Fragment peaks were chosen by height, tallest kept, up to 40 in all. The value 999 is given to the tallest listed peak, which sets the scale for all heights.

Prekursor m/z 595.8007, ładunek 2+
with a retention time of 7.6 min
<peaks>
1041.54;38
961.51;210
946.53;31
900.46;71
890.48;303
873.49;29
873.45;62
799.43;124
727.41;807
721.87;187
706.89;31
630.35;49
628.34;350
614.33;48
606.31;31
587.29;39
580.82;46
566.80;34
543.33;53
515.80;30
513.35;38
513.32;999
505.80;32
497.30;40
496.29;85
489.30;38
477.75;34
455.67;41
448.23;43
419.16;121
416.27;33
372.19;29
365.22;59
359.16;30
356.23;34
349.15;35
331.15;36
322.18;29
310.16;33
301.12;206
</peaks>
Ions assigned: 349.15 int(NAY), 416.27 y3, 496.29 y4-NH3, 513.32 y4, 587.29 precursor-NH3++, 628.34 y5, 727.41 y6, 873.45 y7-NH3, 890.48 y7, 961.51 y8
Sequence: DNAYVDPQLR - very high, 99%
PTMs: none
Monoisotopic mass: 1189.5728 Da
Matched intensity: 64%
Bond coverage: 6 of 9
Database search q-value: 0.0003
Residues the ladder does not order: D1-N2, Q8-R10

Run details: The digestion used trypsin.